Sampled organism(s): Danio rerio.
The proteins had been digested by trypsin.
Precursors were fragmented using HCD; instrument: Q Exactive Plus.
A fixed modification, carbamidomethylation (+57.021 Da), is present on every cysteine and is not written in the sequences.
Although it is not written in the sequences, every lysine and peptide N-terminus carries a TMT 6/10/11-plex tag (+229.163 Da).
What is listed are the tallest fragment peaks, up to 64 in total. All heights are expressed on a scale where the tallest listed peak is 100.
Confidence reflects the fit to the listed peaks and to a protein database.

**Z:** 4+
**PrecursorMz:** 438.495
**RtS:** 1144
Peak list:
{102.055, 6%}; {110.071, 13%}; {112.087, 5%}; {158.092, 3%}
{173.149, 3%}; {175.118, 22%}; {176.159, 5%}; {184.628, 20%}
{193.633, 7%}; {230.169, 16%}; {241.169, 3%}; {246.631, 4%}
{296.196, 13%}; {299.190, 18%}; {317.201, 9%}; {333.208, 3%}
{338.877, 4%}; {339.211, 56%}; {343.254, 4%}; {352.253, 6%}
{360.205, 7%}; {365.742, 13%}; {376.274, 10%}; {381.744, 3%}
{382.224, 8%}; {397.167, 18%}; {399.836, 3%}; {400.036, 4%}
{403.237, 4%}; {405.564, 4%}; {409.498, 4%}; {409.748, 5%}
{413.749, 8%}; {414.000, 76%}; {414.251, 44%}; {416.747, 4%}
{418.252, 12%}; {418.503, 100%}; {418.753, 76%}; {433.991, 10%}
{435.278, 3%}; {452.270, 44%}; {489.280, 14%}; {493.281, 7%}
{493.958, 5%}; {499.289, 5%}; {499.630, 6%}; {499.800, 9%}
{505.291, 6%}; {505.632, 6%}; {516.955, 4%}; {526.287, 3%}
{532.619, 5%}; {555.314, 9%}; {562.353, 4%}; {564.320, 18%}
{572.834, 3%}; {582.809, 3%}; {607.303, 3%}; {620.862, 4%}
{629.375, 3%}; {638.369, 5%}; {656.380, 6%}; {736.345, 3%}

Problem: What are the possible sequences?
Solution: S(ph)PLEERPTKR
Probability correct: 0.99

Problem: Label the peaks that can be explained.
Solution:
mz,ion
175.12,y1
365.74,y4 2+
296.20,y5 3+
339.21,y6 3+
572.83,y7 2+
382.22,y7 3+
629.38,y8 2+
452.27,y9 3+
397.17,b1
607.30,b3
736.35,b4
526.29,b9 3+
158.09,y1-NH3
435.28,y5-NH3 2+
499.80,y6-NH3 2+
564.32,y7-NH3 2+
620.86,y8-NH3 2+
638.37,b4-H3PO4
414.00,prec-H3PO4 4+
433.99,prec-H2O 4+
102.06,E immonium
112.09,R-NH3 immonium
230.17,whole tag
414.25,prec-H3PO4 4+ iso1